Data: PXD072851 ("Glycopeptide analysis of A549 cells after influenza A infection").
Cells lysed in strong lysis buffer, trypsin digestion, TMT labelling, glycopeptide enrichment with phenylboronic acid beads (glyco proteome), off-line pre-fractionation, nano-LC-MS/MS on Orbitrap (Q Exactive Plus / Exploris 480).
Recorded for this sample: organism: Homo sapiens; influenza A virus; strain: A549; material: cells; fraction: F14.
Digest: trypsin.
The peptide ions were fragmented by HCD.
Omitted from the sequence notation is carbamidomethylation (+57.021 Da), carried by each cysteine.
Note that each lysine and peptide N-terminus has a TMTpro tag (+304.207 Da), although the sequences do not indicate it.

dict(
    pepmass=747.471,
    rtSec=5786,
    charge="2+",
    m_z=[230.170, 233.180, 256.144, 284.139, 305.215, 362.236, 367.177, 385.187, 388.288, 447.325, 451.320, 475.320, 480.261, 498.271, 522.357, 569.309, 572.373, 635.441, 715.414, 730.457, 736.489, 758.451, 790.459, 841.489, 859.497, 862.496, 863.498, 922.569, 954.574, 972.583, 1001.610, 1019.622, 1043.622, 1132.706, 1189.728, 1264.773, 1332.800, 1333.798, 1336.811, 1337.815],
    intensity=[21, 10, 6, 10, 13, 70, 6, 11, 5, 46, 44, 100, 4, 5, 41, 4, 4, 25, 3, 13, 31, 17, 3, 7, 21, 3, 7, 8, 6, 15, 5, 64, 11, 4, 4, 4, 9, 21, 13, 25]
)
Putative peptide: GLPWTLAK
Est. probability: 0.99
Modifications: only the fixed ones | Molecular formula: C59[13C]14H118N12[15N]4O16 | Matched intensity: 81% | Source protein: Oxaloacetate tautomerase FAHD1, mitochondrial (FAHD1, Q6P587) | Taxon: Homo sapiens | Precursor neutral mass: 1492.927 Da | Residues the ladder does not order: none
Annotated peaks: 256.144 -> int PW-CO; 284.139 -> int PW; 305.215 -> cleaved tag; 362.236 -> b1; 367.177 -> int PWT-H2O; 385.187 -> int PWT; 447.325 -> a2; 451.320 -> y1; 475.320 -> b2; 498.271 -> int LPWT; 522.357 -> y2; 569.309 -> int PWTLA; 572.373 -> b3; 635.441 -> y3; 730.457 -> a4; 736.489 -> y4; 758.451 -> b4; 841.489 -> b5-H2O; 859.497 -> b5; 922.569 -> y5; 954.574 -> b6-H2O; 972.583 -> b6; 1001.610 -> y6-H2O; 1019.622 -> y6; 1043.622 -> b7; 1132.706 -> y7